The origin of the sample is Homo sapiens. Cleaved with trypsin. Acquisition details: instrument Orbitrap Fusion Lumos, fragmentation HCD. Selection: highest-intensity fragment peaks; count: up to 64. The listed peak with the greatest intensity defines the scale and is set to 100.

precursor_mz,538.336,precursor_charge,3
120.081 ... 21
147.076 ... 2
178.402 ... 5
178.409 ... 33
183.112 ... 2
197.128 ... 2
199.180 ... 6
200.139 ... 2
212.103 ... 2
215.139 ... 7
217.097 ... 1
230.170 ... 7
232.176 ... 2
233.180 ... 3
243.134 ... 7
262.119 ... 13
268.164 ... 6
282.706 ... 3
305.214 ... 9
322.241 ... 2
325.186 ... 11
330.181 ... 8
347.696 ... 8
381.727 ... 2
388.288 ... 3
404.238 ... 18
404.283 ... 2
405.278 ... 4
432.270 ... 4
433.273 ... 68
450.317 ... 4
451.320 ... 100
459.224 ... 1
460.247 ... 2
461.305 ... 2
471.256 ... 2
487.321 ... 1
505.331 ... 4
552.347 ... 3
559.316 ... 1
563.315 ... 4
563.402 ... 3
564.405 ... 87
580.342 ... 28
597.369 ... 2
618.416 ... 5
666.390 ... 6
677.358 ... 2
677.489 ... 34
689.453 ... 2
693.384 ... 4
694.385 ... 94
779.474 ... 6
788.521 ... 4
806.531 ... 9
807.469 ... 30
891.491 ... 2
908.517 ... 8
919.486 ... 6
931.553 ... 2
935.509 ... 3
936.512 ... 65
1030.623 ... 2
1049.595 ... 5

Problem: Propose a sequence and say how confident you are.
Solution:
- [TMTpro]-QFNLEIIK[TMTpro] 0.99

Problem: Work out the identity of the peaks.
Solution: 451.32: y1, 694.39: b3, 564.41: y2, 433.27: b1, 936.51: b5, 677.49: y3, 807.47: b4, 580.34: b2, 120.08: imm. F, 262.12: int(FN), 305.21: tag ion, 806.53: y4, 908.52: a5, 215.14: int(LE-CO), 243.13: int(LE), 779.47: a4, 919.49: b5-NH3, 666.39: a3, 1049.60: b6, 405.28: a1, 788.52: y4-H2O, 563.32: b2-NH3, 552.35: a2, 282.71: y2(2+), 677.36: b3-NH3

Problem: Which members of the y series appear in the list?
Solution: y1, y2, y3 and y4.

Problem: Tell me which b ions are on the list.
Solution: b1, b2, b3, b4, b5 and b6.